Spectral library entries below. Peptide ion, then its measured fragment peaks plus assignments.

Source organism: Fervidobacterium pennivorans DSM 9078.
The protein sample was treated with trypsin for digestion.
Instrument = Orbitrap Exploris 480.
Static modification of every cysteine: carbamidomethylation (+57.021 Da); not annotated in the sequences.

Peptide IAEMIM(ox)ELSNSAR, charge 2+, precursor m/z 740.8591
120.081	121	?
129.102	401	?
130.086	68	?
136.076	185	?
147.113	96	?
157.133	492	a2
159.091	137	?
175.119	197	y1
185.093	61	?
185.128	988	b2
199.180	75	?
201.087	212	int(AE)
217.136	166	int(MI-28)
218.150	98	?
221.103	93	?
226.553	124	?
228.135	103	?
233.096	109	int(EM-28)
245.131	104	int(MI)
246.157	61	y2
261.090	185	int(EM)
261.127	94	int(IM(ox))
277.085	104	int(M(ox)E)
285.102	76	?
314.171	959	b3
332.126	246	int(AEM)
333.187	85	y3
356.163	77	?
369.214	95	?
390.169	101	int(IM(ox)E)
417.215	118	a4
430.210	69	?
445.211	313	b4
447.231	151	y4
462.215	83	y8^2+
518.757	93	y9^2+
534.263	604	y5
621.326	131	?
647.347	502	y6
653.306	62	?
668.410	121	?
696.342	77	?
712.339	342	?
713.346	345	?
721.390	68	?
722.325	134	?
723.311	63	?
758.375	78	y7-18
776.389	728	y7
832.399	103	?
834.462	67	?
842.402	77	?
859.426	962	y8-64
905.413	79	y8-18
923.424	999	y8
972.510	657	y9-64
1036.508	540	y9
1077.574	68	?
1103.551	341	y10-64
1167.554	256	y10
1232.594	221	y11-64
1296.586	142	y11
1303.634	131	y12-64
1367.629	103	y12
P(correct): 99%

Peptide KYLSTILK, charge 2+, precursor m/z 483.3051
120.080	368	?
127.087	86	?
129.102	999	y1-18
129.113	79	?
130.051	72	?
130.086	267	y1-17
136.076	290	imm Y
141.103	61	?
143.118	85	?
147.076	93	?
147.113	390	y1
155.081	71	?
155.119	41	?
156.551	42	?
157.134	276	?
158.092	55	?
159.092	56	?
169.097	71	?
169.134	62	?
171.113	185	?
173.128	107	?
175.119	227	?
178.053	79	?
183.149	298	?
185.128	78	?
187.144	48	?
199.109	72	?
200.139	66	?
211.144	98	?
221.129	54	?
224.175	44	?
226.117	62	?
226.552	731	?
228.135	75	?
229.155	191	y4-17^2+
230.147	44	?
232.111	49	?
242.196	80	?
243.141	58	?
248.160	107	?
260.197	167	y2
268.657	69	?
277.117	58	?
278.154	80	?
279.134	189	?
359.190	52	?
369.196	64	?
415.252	66	?
421.380	45	?
432.228	136	?
443.250	142	?
451.764	963	?
476.255	49	?
506.241	48	?
526.260	64	?
546.276	53	?
576.310	60	b5-17
653.314	237	?
674.446	154	y6
766.398	147	?
780.421	99	?
837.503	131	y7
853.444	139	?
863.448	66	?
P(correct): 95%